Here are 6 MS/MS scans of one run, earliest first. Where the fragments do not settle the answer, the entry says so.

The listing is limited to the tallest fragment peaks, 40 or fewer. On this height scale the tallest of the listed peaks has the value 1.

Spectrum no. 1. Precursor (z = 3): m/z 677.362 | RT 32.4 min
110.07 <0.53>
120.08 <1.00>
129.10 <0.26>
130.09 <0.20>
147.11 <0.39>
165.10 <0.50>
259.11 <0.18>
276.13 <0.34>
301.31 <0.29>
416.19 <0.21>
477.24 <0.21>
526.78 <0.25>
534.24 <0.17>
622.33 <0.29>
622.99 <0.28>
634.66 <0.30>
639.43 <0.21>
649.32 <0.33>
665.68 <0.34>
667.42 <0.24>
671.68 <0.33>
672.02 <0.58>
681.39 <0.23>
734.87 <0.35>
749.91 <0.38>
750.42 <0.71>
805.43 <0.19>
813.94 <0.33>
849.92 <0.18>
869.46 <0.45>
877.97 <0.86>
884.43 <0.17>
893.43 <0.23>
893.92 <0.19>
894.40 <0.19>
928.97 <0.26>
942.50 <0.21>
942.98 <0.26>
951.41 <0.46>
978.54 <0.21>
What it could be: {"FQQQHRQVLDNRYGLK": "99%"}
Peaks accounted for:
m/z 147.11: y1
m/z 750.42: y6
m/z 978.54: y8
m/z 681.39: y11²⁺
m/z 749.91: y12²⁺
m/z 813.94: y13²⁺
m/z 877.97: y14²⁺
m/z 276.13: b2
m/z 477.24: b7²⁺
m/z 526.78: b8²⁺
m/z 942.50: b15²⁺
m/z 129.10: y1-H2O
m/z 130.09: y1-NH3
m/z 805.43: y13-NH3²⁺
m/z 869.46: y14-NH3²⁺
m/z 259.11: b2-NH3
m/z 671.68: prec-NH3³⁺
m/z 110.07: immonium H
m/z 120.08: immonium F
m/z 672.02: prec-NH3³⁺ isotope

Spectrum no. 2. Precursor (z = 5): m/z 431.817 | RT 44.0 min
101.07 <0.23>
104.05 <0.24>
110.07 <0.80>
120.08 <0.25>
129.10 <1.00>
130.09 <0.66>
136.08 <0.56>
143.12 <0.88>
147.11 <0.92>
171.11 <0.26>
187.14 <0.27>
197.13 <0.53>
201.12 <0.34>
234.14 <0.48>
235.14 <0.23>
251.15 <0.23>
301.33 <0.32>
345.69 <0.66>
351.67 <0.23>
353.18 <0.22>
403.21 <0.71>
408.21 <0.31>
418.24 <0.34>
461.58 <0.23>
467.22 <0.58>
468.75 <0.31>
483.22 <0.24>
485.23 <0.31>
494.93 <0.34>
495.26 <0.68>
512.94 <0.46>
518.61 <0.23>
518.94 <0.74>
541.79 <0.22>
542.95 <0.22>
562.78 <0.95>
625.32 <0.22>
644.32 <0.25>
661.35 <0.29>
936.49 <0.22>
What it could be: {"LIHEGGAHIYVCGDARNMAK": "60%"}
Peaks accounted for:
m/z 147.11: y1
m/z 345.69: y6²⁺
m/z 483.22: y9²⁺
m/z 408.21: b8²⁺
m/z 129.10: y1-H2O
m/z 130.09: y1-NH3
m/z 201.12: y2-NH3
m/z 104.05: immonium M
m/z 110.07: immonium H
m/z 136.08: immonium Y

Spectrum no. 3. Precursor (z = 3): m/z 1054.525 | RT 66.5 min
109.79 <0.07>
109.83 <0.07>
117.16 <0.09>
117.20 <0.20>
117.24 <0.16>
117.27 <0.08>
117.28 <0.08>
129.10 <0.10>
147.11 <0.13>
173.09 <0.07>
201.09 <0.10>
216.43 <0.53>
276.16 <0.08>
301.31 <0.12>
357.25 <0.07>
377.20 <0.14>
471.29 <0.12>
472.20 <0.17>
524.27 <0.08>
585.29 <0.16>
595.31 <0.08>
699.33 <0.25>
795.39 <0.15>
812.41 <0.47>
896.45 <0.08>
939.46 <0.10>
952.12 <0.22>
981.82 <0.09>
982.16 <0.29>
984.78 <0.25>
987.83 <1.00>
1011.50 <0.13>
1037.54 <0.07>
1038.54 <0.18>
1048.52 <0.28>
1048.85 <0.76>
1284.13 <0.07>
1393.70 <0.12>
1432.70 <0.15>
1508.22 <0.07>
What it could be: {"EAPPASTVSGIRPARVVSSTSEEEEAFTEK": "60%"}
Peaks accounted for:
m/z 147.11: y1
m/z 276.16: y2
m/z 377.20: y3
m/z 524.27: y4
m/z 595.31: y5
m/z 1432.70: y27²⁺
m/z 987.83: y28³⁺
m/z 201.09: b2
m/z 1284.13: b25²⁺
m/z 1508.22: b29²⁺
m/z 129.10: y1-H2O
m/z 173.09: a2
m/z 1048.52: prec-H2O³⁺
m/z 1048.85: prec-NH3³⁺

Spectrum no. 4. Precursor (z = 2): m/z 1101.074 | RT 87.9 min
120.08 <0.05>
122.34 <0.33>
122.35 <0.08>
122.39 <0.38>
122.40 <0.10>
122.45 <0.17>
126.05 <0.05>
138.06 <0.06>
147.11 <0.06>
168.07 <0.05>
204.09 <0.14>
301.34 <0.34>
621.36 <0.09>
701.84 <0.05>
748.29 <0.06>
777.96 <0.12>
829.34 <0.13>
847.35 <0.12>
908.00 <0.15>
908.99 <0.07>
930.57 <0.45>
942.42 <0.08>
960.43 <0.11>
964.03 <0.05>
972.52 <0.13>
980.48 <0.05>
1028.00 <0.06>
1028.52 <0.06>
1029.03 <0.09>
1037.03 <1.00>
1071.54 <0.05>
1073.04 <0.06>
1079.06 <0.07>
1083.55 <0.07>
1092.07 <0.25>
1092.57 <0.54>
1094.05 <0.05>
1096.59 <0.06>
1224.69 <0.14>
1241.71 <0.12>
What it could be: {"GAEEMETVIPVDVMRRAGIK": "90%"}
Peaks accounted for:
m/z 147.11: y1
m/z 930.57: y8
m/z 1241.71: y11
m/z 621.36: y11²⁺
m/z 777.96: y14²⁺
m/z 908.00: y16²⁺
m/z 972.52: y17²⁺
m/z 847.35: b8
m/z 960.43: b9
m/z 1224.69: y11-NH3
m/z 829.34: b8-H2O
m/z 942.42: b9-H2O
m/z 1092.07: prec-H2O²⁺
m/z 1092.57: prec-H2O²⁺ isotope

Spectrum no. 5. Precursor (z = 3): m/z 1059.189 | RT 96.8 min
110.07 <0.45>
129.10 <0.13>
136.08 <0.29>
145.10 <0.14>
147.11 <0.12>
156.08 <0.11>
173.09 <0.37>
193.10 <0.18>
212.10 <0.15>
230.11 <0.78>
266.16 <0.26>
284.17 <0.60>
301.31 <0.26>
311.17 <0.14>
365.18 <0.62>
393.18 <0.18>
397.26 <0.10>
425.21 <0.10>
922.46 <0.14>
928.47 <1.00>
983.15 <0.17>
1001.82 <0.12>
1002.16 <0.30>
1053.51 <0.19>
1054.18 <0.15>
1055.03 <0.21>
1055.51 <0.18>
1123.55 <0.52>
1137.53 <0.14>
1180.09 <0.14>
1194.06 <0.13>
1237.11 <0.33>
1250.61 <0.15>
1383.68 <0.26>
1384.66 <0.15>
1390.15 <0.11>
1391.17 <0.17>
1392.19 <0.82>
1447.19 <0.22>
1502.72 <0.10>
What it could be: {"TAGYPNVNIHNFTTSWRDGMAFNALIHK": "90%"}
Peaks accounted for:
m/z 147.11: y1
m/z 284.17: y2
m/z 397.26: y3
m/z 1055.03: y18²⁺
m/z 1123.55: y19²⁺
m/z 1180.09: y20²⁺
m/z 1237.11: y21²⁺
m/z 1392.19: y24²⁺
m/z 1001.82: y26³⁺
m/z 173.09: b2
m/z 230.11: b3
m/z 393.18: b4
m/z 1390.15: b25²⁺
m/z 129.10: y1-H2O
m/z 266.16: y2-H2O
m/z 1383.68: y24-NH3²⁺
m/z 212.10: b3-H2O
m/z 145.10: a2
m/z 365.18: a4
m/z 1053.51: prec-NH3³⁺
m/z 311.17: internal-PNV
m/z 425.21: internal-PNVN
m/z 110.07: immonium H
m/z 136.08: immonium Y
m/z 1002.16: y26³⁺ isotope

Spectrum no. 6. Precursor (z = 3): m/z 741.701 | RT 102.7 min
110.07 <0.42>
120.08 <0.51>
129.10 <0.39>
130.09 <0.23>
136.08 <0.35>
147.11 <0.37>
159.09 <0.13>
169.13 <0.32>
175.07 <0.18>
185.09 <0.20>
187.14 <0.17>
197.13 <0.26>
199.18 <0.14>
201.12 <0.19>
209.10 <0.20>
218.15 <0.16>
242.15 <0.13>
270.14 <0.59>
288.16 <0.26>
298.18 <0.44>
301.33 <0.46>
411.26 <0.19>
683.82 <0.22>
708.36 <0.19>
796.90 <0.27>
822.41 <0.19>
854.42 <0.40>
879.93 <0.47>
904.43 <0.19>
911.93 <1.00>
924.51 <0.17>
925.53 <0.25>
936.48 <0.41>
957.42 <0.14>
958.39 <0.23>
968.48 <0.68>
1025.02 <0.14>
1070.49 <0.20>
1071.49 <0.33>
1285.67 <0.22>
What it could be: {"SSLLDDLLTESEDM(+15.99)AQRRK": "90%"}
Peaks accounted for:
m/z 147.11: y1
m/z 683.82: y11²⁺
m/z 796.90: y13²⁺
m/z 854.42: y14²⁺
m/z 911.93: y15²⁺
m/z 968.48: y16²⁺
m/z 1025.02: y17²⁺
m/z 175.07: b2
m/z 288.16: b3
m/z 129.10: y1-H2O
m/z 130.09: y1-NH3
m/z 879.93: y15-CH4SO²⁺
m/z 936.48: y16-CH4SO²⁺
m/z 270.14: b3-H2O

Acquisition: The origin of the sample is Mus musculus. Recorded for this sample: strain: C57BL/10J; extract: SDS lysate, MED FASP LysC and trypsin digest. The protease used was trypsin. Mass spectrometer: Q Exactive HF. Fragmentation method: HCD.